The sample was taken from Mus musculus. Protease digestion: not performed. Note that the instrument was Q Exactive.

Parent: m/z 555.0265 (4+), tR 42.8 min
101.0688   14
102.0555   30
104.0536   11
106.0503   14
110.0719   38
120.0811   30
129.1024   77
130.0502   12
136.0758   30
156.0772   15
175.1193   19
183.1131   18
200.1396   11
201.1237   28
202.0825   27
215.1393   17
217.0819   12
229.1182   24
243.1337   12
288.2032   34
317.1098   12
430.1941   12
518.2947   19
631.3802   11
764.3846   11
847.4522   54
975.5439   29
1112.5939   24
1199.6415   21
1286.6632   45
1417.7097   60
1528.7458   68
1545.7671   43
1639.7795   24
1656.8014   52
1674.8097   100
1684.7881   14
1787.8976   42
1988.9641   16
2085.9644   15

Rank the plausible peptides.
IDSNIEQMSSHKSEITELR
Assignment confidence: very high, 99%

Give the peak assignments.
[(175.1193, "y1"), (288.2032, "y2"), (518.2947, "y4"), (631.3802, "y5"), (847.4522, "y7"), (975.5439, "y8"), (1112.5939, "y9"), (1199.6415, "y10"), (1286.6632, "y11"), (1417.7097, "y12"), (1545.7671, "y13"), (1674.8097, "y14"), (1787.8976, "y15"), (1988.9641, "y17"), (229.1182, "b2"), (430.1941, "b4"), (1528.7458, "y13-NH3"), (764.3846, "y13-H2O++"), (1656.8014, "y14-H2O"), (2085.9644, "y18-H2O"), (201.1237, "a2"), (202.0825, "int SN"), (215.1393, "int IT"), (217.0819, "int SE"), (243.1337, "int IE"), (317.1098, "int DSN"), (102.0555, "imm E"), (104.0536, "imm M"), (110.0719, "imm H")]

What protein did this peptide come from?
Keratin, type I cytoskeletal 10 (Krt10, P02535), residues 349 to 367.

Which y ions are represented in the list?
y1, y2, y4, y5, y7, y8, y9, y10, y11, y12, y13, y14, y15 and y17.

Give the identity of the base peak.
The ion y14 accounts for m/z 1674.8097: the last 14 residues (EQMSSHKSEITELR), charge 1+.

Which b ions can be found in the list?
b2 and b4.